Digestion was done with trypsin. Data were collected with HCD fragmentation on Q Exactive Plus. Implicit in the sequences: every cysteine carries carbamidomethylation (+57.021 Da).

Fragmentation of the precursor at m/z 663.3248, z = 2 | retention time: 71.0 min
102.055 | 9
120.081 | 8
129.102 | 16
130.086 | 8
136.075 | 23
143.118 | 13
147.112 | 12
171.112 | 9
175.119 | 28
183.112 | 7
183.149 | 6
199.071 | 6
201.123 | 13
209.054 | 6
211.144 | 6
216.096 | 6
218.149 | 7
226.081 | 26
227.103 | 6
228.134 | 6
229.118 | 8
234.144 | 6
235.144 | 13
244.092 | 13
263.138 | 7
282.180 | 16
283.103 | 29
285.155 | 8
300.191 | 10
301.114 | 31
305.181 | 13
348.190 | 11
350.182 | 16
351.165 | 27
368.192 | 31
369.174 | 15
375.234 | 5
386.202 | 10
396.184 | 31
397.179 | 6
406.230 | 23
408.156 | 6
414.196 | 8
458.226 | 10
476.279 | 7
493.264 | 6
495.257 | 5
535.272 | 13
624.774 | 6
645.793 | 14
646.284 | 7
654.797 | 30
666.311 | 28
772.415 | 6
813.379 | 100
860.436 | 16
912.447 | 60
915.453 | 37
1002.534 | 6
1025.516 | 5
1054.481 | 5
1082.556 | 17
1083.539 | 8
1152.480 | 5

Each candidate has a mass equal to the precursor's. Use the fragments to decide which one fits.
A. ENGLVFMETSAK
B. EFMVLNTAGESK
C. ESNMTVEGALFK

The answer is A.

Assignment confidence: high, 99%
Assigned peaks: y1 at 147.112 | y2 at 218.149 | y3 at 305.181 | y4 at 406.230 | y5 at 535.272 | y6 at 666.311 | y7 at 813.379 | y8 at 912.447 | y10 at 1082.556 | b2 at 244.092 | b3 at 301.114 | b4 at 414.196 | y1-H2O at 129.102 | y1-NH3 at 130.086 | y2-NH3 at 201.123 | b2-H2O at 226.081 | b3-H2O at 283.103 | b4-H2O at 396.184 | b5-H2O at 495.257 | a1 at 102.055 | a2 at 216.096 | a4 at 386.202 | internal-GL-CO at 143.118 | internal-GL at 171.112 | internal-NGL at 285.155 | internal-FME at 408.156 | imm(F) at 120.081